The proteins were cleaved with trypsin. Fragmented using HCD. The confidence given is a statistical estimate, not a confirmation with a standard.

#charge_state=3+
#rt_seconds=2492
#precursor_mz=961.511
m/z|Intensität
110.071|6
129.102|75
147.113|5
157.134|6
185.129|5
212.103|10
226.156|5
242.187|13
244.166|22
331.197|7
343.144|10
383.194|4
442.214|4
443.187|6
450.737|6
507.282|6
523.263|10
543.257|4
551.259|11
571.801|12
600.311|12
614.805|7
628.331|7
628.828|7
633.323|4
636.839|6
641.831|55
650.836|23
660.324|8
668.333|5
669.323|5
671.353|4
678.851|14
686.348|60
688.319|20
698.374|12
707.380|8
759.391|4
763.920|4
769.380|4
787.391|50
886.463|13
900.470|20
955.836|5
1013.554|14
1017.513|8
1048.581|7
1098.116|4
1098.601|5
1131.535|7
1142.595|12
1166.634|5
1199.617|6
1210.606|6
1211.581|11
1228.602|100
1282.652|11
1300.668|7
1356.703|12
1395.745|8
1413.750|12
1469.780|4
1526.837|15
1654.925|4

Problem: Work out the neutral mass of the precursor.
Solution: 2881.511 Da = 3 × (m/z − 1.00728).

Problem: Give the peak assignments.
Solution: {"147.113": "y1 +K", "244.166": "y2 +P", "331.197": "y3 +S", "686.348": "y7", "886.463": "y9 +VT", "1017.513": "y10 +M", "1131.535": "y11 +N", "1228.602": "y12 +P", "614.805": "y12++", "1356.703": "y13 +K", "678.851": "y13++", "1469.780": "y14 +L", "1098.116": "y21++", "1166.634": "y22++ +H", "185.129": "b2 +AL", "551.259": "b5 +NDH", "688.319": "b6 +H", "787.391": "b7 +V", "900.470": "b8 +L", "450.737": "b8++", "1013.554": "b9 +L", "507.282": "b9++", "1142.595": "b10 +E", "571.801": "b10++", "1199.617": "b11 +G", "600.311": "b11++", "1300.668": "b12 +T", "650.836": "b12++", "1413.750": "b13 +L", "707.380": "b13++", "1526.837": "b14 +L", "763.920": "b14++", "1654.925": "b15 +K", "1048.581": "b19++", "129.102": "y1-H2O", "226.156": "y2-H2O", "668.333": "y7-H2O", "669.323": "y7-NH3", "1211.581": "y12-NH3", "769.380": "b7-H2O", "1282.652": "b12-H2O", "641.831": "b12-H2O++", "1395.745": "b13-H2O", "698.374": "b13-H2O++", "157.134": "a2", "523.263": "a5", "660.324": "a6", "759.391": "a7", "955.836": "precursor-NH3+++", "212.103": "int PN", "242.187": "int LK", "343.144": "int PNM", "442.214": "int PNMV", "443.187": "int PGSNS", "543.257": "int PNMVT", "110.071": "imm. H"}

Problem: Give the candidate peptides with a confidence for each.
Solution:
* ALNDHHVLLEGTLLKPNMVTPGSNSPK (99%)

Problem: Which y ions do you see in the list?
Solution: y1, y2, y3, y7, y9, y10, y11, y12, y13, y14, y21 and y22.

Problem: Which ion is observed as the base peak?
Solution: Ion: y12. m/z: 1228.602. Corresponds to the last 12 residues (PNMVTPGSNSPK), charge 1+.

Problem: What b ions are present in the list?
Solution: b2, b5, b6, b7, b8, b9, b10, b11, b12, b13, b14, b15 and b19.

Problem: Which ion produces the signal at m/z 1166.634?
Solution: The m/z 1166.634 peak is y22++, meaning the last 22 residues (HVLLEGTLLKPNMVTPGSNSPK), charge 2+.